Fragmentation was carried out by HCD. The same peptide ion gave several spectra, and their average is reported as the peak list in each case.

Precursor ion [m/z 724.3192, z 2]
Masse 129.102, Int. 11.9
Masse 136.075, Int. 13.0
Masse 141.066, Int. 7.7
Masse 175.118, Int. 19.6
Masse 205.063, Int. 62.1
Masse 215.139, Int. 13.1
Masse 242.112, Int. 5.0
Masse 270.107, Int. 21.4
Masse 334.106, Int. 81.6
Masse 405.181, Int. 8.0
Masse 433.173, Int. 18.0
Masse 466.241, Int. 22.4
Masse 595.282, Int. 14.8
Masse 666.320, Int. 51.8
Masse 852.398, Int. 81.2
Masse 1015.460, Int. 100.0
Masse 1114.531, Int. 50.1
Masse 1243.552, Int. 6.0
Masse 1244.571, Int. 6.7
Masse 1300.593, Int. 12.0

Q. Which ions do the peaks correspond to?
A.
| m/z | ion |
|---|---|
| 175.118 | y1 +R |
| 466.241 | y3 +YQ |
| 595.282 | y4 +E |
| 666.320 | y5 +A |
| 852.398 | y6 +W |
| 1015.460 | y7 +Y |
| 1114.531 | y8 +V |
| 1300.593 | y10 +GE |
| 205.063 | b2 +M(ox)G |
| 334.106 | b3 +E |
| 433.173 | b4 +V |
| 141.066 | b2-CH4SO |
| 270.107 | b3-CH4SO |
| 405.181 | a4 |
| 136.075 | imm Y |

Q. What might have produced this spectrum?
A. M(ox)GEVYWAEYQR (99%)

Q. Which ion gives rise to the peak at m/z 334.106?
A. The peak at m/z 334.106 comes from b3, that is, the first 3 residues (MGE), charge 1+.

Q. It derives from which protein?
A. tRNA threonylcarbamoyladenosine biosynthesis protein TsaB (tsaB, P76256), residues 119 to 129.